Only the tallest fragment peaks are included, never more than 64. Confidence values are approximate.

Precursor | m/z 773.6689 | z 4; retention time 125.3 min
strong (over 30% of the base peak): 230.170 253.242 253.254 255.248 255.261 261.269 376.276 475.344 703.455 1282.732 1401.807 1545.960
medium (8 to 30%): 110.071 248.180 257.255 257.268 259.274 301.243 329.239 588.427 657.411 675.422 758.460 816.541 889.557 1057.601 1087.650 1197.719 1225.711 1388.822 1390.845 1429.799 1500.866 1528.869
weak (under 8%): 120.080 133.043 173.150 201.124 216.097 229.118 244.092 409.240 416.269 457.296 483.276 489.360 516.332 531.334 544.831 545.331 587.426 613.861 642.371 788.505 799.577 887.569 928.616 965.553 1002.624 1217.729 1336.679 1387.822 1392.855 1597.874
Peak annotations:
y(1)+ +K(+229.16)	376.276
y(2)+ +V	475.344
y(3)+ +I	588.427
y(4)+ +D	703.455
y(5)+ +L	816.541
y(6)+ +A	887.569
b(1)+ +(+229.16)-K(+229.16)	587.426
b(3)+ +VL	799.577
b(4)+ +E	928.616
b(5)++ +C(+57.02)	544.831
b(6)+ +H	1225.711
b(6)+++	409.240
b(7)+ +G	1282.732
b(8)+ +F	1429.799
b(9)+ +V	1528.869
a(6)+	1197.719
a(8)+	1401.807
a(9)+	1500.866
immonium H	110.071
immonium F	120.080
immonium C(cam)	133.043
intact tag	230.170
First choice: (+229.16)-K(+229.16)VLEC(+57.02)HGFVC(+57.02)ASDQDALDIVK(+229.16) [confident]
PTMs: a TMT 6/10/11-plex tag on the N-terminus, a TMT 6/10/11-plex tag on K1, carbamidomethylation on C5, carbamidomethylation on C10 and a TMT 6/10/11-plex tag on K21
Elemental formula: C127[13C]12H226N31[15N]3O40S2
Share of listed intensity explained: 43%
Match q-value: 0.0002
Protein's organism: Mytilus galloprovincialis
Measured neutral mass: 3090.646 Da
Probably co-isolated: (+229.16)-VSQITLGEIK(+229.16) (2+, m/z 773.48): b(2)+ 416.269, y(2)+ 489.360, b(4)+ 657.411, y(4)+ 675.422, b(5)+ 758.460, y(5)+ 788.505, y(6)+ 889.557, b(8)+ 1057.601, y(9)+ 1217.729

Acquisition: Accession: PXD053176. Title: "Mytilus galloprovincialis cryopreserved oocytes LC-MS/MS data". Sample origin: Mytilus galloprovincialis. Digested with trypsin. Which instrument? LTQ Orbitrap Elite.